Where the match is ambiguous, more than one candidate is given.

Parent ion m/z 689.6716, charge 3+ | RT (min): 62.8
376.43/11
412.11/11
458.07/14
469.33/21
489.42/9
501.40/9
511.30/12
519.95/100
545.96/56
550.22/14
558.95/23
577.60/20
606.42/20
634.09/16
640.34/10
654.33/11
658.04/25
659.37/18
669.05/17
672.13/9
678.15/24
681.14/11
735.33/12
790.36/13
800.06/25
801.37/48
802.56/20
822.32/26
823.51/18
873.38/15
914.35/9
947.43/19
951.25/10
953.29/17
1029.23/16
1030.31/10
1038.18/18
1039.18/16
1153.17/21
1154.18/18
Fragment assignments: y3 +FFR = 469.33, y4 +H = 606.42, y5 +E = 735.33, y6 +S = 822.32, y7 +E = 951.25, y8 2+ +S = 519.95, y9 2+ +D = 577.60, y10 2+ +L = 634.09, b6 = 801.37, b7 +L = 914.35, b9 2+ +DS = 558.95, b13 2+ = 800.06, b14 2+ +F = 873.38, b15 2+ +F = 947.43, a5 = 659.37, b6 M+1 = 802.56
Sequence: [TMT6plex]-STTPANLDSESEHFFR - very strong
Monoisotopic mass: 2065.9908 Da; Intensity explained: 51%; Protein: Serine-protein kinase ATM (ATM, Q13315); Stretches of unproven order: S1-N6

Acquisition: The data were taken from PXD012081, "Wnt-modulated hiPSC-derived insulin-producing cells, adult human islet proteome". The material is from Homo sapiens. Experimental condition: run type: fraction series; material: hiPSC-derived pancreatic endocrine cells and adult pancreatic islets (mixed in TMT pool); extract: basic pH reversed-phase peptide fraction. The proteins underwent trypsin digestion. MS/MS on Orbitrap Fusion, fragmentation by CID. Expect fragment mass errors of up to 0.5 m/z.